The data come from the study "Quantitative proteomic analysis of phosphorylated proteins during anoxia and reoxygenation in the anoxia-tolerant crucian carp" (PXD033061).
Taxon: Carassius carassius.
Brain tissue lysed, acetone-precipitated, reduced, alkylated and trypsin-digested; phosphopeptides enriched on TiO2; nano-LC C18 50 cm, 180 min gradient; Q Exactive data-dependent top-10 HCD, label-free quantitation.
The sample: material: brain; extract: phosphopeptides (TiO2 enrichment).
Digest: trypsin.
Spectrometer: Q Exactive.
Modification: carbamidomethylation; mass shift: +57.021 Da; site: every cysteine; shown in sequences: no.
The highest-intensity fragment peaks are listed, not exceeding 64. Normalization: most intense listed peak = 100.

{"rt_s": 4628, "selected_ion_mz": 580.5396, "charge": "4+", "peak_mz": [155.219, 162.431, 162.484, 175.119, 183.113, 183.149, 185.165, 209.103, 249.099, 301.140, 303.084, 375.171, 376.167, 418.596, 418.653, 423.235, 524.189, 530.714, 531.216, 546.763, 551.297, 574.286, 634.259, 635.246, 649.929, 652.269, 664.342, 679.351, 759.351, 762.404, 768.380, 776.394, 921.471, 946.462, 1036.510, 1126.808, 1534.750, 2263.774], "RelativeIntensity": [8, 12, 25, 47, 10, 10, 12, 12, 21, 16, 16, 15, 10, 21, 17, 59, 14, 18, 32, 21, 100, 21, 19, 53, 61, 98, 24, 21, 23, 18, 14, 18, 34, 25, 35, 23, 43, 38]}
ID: QHEEQVQIYKDELQQTFR (prob. 0.99)
Chemical formula: C101H155N29O34 | Monoisotopic mass: 2318.1291 Da | Mass error: +0.1 ppm | Share of listed intensity explained: 52% | Bond coverage: 9 of 17 | Neutral mass: 2318.129 Da
Fragment ions:
  175.119 y(1)
  423.235 y(3)
  551.297 y(4)
  679.351 y(5)
  921.471 y(7)
  1036.510 y(8)
  664.342 y(10)++
  652.269 b(5)
  376.167 b(6)++
  574.286 y(9)-NH3++
  776.394 y(12)-NH3++
  249.099 b(2)-NH3
  634.259 b(5)-H2O
  635.246 b(5)-NH3